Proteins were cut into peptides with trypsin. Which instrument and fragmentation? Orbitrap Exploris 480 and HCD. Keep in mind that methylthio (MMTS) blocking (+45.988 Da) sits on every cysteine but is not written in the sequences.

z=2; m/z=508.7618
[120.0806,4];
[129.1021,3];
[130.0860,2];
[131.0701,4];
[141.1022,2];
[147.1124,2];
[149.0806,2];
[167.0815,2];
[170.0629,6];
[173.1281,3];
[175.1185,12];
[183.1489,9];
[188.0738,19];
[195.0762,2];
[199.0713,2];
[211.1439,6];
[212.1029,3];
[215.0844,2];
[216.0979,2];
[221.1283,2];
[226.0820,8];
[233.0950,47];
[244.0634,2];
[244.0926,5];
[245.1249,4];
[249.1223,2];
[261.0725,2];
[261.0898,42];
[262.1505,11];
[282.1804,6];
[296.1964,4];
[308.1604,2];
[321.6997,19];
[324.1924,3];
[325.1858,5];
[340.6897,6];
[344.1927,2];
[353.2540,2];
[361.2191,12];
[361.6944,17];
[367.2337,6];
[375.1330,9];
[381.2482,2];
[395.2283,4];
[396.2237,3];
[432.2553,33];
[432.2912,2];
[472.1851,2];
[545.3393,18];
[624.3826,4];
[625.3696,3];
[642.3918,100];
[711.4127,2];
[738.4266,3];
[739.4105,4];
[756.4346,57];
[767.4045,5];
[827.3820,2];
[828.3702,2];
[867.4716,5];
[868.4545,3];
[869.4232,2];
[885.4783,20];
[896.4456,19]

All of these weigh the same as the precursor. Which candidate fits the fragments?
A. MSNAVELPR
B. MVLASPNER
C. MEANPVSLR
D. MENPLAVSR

Candidate D, MENPLAVSR. Matched fragment ions of the b and y series: 2 for A, 2 for B, 4 for C and 12 for D.

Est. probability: 99%
Labelled peaks:
y(1) 175.1185
internal PL-CO 183.1489
internal PL 211.1439
internal NP 212.1029
internal EN-CO 216.0979
internal EN-H2O 226.0820
a(2) 233.0950
internal EN 244.0926
y(2)-NH3 245.1249
b(2) 261.0898
y(2) 262.1505
internal PLA 282.1804
y(6) 2+ 321.6997
internal NPL 325.1858
y(3)-NH3 344.1927
y(3) 361.2191
b(3) 375.1330
internal PLAV 381.2482
internal NPLA 396.2237
y(4) 432.2553
b(4) 472.1851
y(5) 545.3393
y(6)-H2O 624.3826
y(6)-NH3 625.3696
y(6) 642.3918
y(7)-H2O 738.4266
y(7)-NH3 739.4105
y(7) 756.4346
y(8)-H2O 867.4716
y(8)-NH3 868.4545
y(8) 885.4783